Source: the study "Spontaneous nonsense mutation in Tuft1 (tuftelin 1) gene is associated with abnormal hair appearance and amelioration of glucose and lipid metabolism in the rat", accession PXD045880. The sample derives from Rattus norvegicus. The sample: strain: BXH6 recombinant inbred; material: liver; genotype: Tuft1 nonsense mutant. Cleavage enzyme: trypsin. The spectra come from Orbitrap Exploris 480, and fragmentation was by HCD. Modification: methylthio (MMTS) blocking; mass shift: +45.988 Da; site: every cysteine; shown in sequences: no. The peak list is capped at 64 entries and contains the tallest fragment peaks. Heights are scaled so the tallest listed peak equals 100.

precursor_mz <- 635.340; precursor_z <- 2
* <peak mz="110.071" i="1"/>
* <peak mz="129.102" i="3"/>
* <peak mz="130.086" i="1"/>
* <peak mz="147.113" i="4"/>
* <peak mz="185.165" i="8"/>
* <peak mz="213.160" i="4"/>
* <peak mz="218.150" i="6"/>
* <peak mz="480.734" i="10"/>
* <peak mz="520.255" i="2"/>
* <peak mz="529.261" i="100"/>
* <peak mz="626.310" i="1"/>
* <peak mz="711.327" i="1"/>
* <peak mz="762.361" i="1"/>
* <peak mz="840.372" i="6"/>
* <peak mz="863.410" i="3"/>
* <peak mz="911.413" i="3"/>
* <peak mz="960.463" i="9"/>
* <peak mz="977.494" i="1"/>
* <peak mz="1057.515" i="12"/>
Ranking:
1. VIPPTGQTEEAK: 0.99
Mods: none
Monoisotopic mass: 1268.6612 Da
Protein match: Hypoxia up-regulated protein 1 (Hyou1, Q63617)
Organism: Rattus norvegicus
Observed mass: 1268.665 Da
Fragment matches:
ion	m/z
y1 +K	147.113
y2 +A	218.150
y7	762.361
y8 +T	863.410
y9 +P	960.463
y9++	480.734
y10 +P	1057.515
y10++	529.261
b2 +VI	213.160
y1-H2O	129.102
y1-NH3	130.086
y10-H2O++	520.255
a2	185.165